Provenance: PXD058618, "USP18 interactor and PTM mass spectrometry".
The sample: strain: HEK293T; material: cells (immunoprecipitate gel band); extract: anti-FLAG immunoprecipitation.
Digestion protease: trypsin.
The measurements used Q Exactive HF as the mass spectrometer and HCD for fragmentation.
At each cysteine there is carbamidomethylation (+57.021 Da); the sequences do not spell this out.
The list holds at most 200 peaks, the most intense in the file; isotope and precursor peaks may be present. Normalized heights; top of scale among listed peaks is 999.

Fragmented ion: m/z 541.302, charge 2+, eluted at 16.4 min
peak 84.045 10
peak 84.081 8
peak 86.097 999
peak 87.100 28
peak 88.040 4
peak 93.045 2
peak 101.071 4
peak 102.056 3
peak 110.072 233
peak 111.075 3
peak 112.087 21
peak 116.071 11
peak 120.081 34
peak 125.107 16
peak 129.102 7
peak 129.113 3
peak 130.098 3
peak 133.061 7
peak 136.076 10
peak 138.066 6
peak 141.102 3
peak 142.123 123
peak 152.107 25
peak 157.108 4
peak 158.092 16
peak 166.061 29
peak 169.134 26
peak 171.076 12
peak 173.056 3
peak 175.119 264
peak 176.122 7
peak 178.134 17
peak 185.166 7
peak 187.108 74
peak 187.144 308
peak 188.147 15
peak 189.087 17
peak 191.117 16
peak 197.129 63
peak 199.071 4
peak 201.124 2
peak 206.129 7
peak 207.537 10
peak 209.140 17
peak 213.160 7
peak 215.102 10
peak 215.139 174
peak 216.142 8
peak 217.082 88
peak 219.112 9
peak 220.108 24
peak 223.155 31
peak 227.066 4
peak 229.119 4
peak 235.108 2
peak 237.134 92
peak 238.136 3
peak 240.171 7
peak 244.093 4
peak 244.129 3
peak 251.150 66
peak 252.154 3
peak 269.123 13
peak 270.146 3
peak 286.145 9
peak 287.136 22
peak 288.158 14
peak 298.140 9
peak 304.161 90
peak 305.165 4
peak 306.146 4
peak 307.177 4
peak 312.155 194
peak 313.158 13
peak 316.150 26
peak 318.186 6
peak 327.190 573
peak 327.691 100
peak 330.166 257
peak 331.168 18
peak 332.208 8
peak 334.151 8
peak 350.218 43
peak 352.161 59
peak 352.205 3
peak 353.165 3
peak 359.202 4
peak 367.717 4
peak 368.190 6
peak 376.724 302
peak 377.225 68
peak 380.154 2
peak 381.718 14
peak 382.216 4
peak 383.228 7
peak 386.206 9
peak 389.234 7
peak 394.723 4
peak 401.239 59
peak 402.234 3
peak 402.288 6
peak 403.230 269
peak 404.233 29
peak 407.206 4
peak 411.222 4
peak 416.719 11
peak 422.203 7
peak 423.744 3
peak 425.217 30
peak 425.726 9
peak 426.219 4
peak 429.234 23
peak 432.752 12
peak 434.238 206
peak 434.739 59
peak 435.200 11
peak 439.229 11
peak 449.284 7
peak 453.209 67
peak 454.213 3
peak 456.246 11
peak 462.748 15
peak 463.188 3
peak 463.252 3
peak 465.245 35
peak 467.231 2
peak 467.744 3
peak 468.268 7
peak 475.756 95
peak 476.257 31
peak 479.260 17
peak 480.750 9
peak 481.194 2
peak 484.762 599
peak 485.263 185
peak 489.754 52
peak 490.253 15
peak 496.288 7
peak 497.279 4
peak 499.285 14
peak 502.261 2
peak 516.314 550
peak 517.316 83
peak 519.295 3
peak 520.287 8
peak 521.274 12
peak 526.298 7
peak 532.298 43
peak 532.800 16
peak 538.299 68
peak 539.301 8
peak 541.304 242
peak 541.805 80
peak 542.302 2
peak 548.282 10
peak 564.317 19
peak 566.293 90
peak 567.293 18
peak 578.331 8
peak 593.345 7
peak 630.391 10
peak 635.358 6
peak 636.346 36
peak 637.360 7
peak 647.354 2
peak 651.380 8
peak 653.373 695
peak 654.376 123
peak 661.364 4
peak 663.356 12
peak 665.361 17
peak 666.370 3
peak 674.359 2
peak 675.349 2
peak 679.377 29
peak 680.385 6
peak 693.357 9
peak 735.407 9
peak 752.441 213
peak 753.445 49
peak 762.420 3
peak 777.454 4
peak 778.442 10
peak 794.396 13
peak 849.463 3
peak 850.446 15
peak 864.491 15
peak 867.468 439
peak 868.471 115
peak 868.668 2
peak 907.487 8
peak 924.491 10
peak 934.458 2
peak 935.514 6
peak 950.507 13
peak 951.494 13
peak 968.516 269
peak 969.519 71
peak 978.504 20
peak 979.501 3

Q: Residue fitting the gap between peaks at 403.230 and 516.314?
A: The observed gap, 113.084, agrees with the residue mass of leucine or isoleucine (L/I), 113.084.

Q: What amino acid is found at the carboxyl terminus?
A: It is arginine (R).

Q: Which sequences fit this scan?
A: ITDVHLVER
Posterior probability: 99%

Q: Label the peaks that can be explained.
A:
175.119: y1
304.161: y2
403.230: y3
516.314: y4
653.373: y5
327.190: y5²⁺
752.441: y6
376.724: y6²⁺
867.468: y7
434.238: y7²⁺
968.516: y8
484.762: y8²⁺
215.139: b2
330.166: b3
429.234: b4
566.293: b5
679.377: b6
778.442: b7
907.487: b8
157.108: y1-H2O
158.092: y1-NH3
287.136: y2-NH3
386.206: y3-NH3
499.285: y4-NH3
635.358: y5-H2O
636.346: y5-NH3
318.186: y5-H2O²⁺
367.717: y6-H2O²⁺
849.463: y7-H2O
850.446: y7-NH3
425.726: y7-NH3²⁺
950.507: y8-H2O
951.494: y8-NH3
475.756: y8-H2O²⁺
197.129: b2-H2O
312.155: b3-H2O
411.222: b4-H2O
548.282: b5-H2O
661.364: b6-H2O
187.144: a2
401.239: a4
538.299: a5
651.380: a6
532.298: precursor-H2O²⁺
541.304: precursor²⁺
185.166: internal LV-CO
187.108: internal DV-CO
189.087: internal TD-CO
199.071: internal TD-H2O
201.124: internal VE-CO
209.140: internal VH-CO
213.160: internal LV
215.102: internal DV
217.082: internal TD
223.155: internal HL-CO
229.119: internal VE
237.134: internal VH
251.150: internal HL
298.140: internal TDV-H2O
316.150: internal TDV
350.218: internal VHL
352.161: internal DVH
449.284: internal VHLV
453.209: internal TDVH
465.245: internal DVHL
479.260: internal HLVE
84.045: imm. E-H2O
86.097: imm. L/I
88.040: imm. D
102.056: imm. E
110.072: imm. H
112.087: imm. R-NH3
129.113: imm. R
87.100: imm. L/I isotope
111.075: imm. H isotope
176.122: y1 isotope
188.147: a2 isotope
216.142: b2 isotope
238.136: internal VH isotope
252.154: internal HL isotope
305.165: y2 isotope
313.158: b3-H2O isotope
327.691: y5²⁺ isotope
331.168: b3 isotope
353.165: internal DVH isotope
377.225: y6²⁺ isotope
404.233: y3 isotope
434.739: y7²⁺ isotope
454.213: internal TDVH isotope
476.257: y8-H2O²⁺ isotope
485.263: y8²⁺ isotope
517.316: y4 isotope
532.800: precursor-H2O²⁺ isotope
539.301: a5 isotope
541.805: precursor²⁺ isotope
567.293: b5 isotope
654.376: y5 isotope
680.385: b6 isotope
753.445: y6 isotope
868.471: y7 isotope
969.519: y8 isotope

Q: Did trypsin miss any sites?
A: Count: 0.

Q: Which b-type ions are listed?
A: b2, b3, b4, b5, b6, b7 and b8.

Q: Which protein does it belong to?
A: Ubl carboxyl-terminal hydrolase 18 (USP18, Q9UMW8), residues 155 to 163.

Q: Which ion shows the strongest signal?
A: Ion imm. L/I is the peak at m/z 86.097: the immonium ion of leucine or isoleucine.